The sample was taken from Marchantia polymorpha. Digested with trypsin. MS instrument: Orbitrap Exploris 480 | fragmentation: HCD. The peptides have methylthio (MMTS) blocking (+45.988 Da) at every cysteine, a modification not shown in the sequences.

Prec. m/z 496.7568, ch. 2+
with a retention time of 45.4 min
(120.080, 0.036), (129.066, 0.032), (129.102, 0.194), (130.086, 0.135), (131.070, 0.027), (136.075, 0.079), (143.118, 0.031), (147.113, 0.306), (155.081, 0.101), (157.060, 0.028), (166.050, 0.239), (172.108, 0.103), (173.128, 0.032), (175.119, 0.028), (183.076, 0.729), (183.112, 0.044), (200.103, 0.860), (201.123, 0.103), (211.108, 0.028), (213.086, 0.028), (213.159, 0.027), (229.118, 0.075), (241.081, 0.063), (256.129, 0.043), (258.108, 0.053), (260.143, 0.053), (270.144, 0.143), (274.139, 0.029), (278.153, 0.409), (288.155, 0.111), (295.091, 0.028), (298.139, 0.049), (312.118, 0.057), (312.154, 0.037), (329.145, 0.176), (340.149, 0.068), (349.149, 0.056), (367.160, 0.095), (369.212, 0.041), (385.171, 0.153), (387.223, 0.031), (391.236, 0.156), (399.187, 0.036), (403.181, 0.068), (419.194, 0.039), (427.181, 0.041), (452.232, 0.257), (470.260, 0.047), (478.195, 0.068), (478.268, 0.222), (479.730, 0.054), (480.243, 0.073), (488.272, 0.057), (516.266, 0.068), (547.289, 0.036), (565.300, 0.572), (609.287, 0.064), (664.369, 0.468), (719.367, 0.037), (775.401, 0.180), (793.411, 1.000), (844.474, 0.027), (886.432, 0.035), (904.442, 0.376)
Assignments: 147.113 -> y1, 278.153 -> y2, 391.236 -> y3, 478.268 -> y4, 565.300 -> y5, 664.369 -> y6, 793.411 -> y7, 200.103 -> b2, 329.145 -> b3, 129.102 -> y1-H2O, 130.086 -> y1-NH3, 260.143 -> y2-H2O, 547.289 -> y5-H2O, 775.401 -> y7-H2O, 904.442 -> y8-NH3, 452.232 -> y8-H2O 2+, 183.076 -> b2-NH3, 312.118 -> b3-NH3, 172.108 -> a2, 173.128 -> SL-CO internal, 183.112 -> SL-H2O internal, 201.123 -> SL internal, 211.108 -> EV-H2O internal, 229.118 -> EV internal, 256.129 -> VSS-H2O internal, 258.108 -> QE internal, 270.144 -> SSL-H2O internal, 274.139 -> VSS internal, 288.155 -> SSL internal, 387.223 -> VSSL internal, 403.181 -> EVSS internal, 419.194 -> SSLM internal
Top hit: AQEVSSLMK
Match confidence: 99%
Close rivals: none in contention
Theoretical neutral mass: 991.5008 Da | Error: -1.8 ppm | Explained intensity: 79% | Bond coverage: 7 of 8 | Order not fixed by the main ion series: A1-Q2